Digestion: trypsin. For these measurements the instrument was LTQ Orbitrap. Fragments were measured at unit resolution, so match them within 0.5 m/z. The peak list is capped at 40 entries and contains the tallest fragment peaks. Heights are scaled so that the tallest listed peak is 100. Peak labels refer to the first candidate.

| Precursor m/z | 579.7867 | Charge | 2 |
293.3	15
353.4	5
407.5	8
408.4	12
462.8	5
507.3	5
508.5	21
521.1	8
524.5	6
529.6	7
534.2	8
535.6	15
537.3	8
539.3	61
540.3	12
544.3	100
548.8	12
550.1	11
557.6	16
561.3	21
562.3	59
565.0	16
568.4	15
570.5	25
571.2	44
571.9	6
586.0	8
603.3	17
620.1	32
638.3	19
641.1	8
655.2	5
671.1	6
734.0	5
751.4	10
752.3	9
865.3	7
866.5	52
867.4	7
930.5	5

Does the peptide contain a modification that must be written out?
Yes (a heavy SILAC label on R9).

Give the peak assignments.
m/z 408.4: y3
m/z 539.3: y4
m/z 638.3: y5
m/z 866.5: y7
m/z 293.3: b2
m/z 521.1: b4
m/z 620.1: b5
m/z 751.4: b6
m/z 865.3: b7
m/z 603.3: b5-NH3
m/z 571.2: prec-H2O(2+)
m/z 540.3: y4 13C
m/z 867.4: y7 13C

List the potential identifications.
YENNVMNIR(+6)
ID confidence: 0.99
Other contenders: none

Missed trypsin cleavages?
Missed cleavages: none.

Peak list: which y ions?
y3, y4, y5 and y7.

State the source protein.
Protein phosphatase 3 catalytic subunit alpha (Ppp3ca, P63328), residues 324 to 332 (shared; other genes: 2).